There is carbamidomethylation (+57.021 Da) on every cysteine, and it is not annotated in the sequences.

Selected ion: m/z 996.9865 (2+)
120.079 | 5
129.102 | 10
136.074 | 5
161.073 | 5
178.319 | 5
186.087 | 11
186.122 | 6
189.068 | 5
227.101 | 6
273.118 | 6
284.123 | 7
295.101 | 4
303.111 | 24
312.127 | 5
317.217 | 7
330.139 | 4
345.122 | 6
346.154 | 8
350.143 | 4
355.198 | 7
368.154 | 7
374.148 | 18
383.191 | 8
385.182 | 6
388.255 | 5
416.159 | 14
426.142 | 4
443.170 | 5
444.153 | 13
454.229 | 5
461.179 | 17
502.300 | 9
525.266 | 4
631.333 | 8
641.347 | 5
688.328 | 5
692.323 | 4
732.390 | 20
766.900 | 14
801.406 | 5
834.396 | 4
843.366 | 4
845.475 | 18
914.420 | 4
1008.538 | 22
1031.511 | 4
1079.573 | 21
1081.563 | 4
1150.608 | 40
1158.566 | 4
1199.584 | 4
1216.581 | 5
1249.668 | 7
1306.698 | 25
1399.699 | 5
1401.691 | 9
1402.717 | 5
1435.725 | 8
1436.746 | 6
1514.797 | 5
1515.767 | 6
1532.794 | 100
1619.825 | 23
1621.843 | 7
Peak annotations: 1532.79: y15; 1150.61: y11; 1306.70: y13; 303.11: b3; 1619.83: y16; 1008.54: y9; 1079.57: y10; 732.39: y7; 845.48: y8; 374.15: b4; 461.18: b5; 766.90: y15(2+); 444.15: b5-NH3; 186.09: int(NA); 502.30: y5; 383.19: int(PEGV); 346.15: a4; 631.33: y6; 1435.73: y14; 317.22: y3; 1249.67: y12; 284.12: int(PEG); 227.10: int(PE); 273.12: int(NAS); 1515.77: y15-NH3; 186.12: int(GK); 161.07: a2; 388.26: y4; 443.17: b5-H2O; 136.07: Imm-Y; 1514.80: y15-H2O; 189.07: b2; 801.41: y16-H2O(2+); 454.23: int(PEGVA); 525.27: int(PEGVAA); 843.37: b9
What it could be:
  GMNASPEGVAAYLTENAGKL (secure, 99%)
Modifications: none
Theoretical neutral mass: 1991.9622 Da
Precursor error: -1.9 ppm
Explained intensity: 76%
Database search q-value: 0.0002

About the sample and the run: Protein digestion was performed with trypsin. Instrument = LTQ Orbitrap Elite; fragmentation = HCD.